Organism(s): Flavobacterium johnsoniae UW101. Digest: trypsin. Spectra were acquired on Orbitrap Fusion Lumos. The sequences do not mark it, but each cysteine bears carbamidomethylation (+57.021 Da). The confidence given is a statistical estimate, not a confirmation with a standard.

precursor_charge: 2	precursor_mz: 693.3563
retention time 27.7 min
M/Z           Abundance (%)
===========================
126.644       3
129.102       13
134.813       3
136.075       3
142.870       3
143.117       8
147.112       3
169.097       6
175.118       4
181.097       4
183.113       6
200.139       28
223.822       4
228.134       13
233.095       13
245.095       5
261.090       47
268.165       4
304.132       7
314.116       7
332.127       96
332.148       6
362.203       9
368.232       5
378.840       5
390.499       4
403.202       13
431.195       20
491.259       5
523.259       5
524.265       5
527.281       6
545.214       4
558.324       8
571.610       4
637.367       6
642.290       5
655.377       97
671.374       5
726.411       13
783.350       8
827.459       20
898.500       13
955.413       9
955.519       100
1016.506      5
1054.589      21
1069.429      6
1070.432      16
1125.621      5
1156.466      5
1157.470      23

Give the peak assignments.
y1: 147.112
y4: 362.203
y6: 558.324
y7: 655.377
y8: 726.411
y9: 827.459
y10: 898.500
y11: 955.519
y12: 1054.589
y13: 1125.621
b2: 261.090
b3: 332.127
b4: 431.195
y1-H2O: 129.102
y2-H2O: 200.139
y7-H2O: 637.367
b3-H2O: 314.116
b7-H2O: 642.290
a2: 233.095
a3: 304.132
a4: 403.202
int AP: 169.097
int AVG: 228.134

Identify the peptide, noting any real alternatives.
M[+15.9949]P[+15.9949]AVGATAPPVGSAK [good, 90%]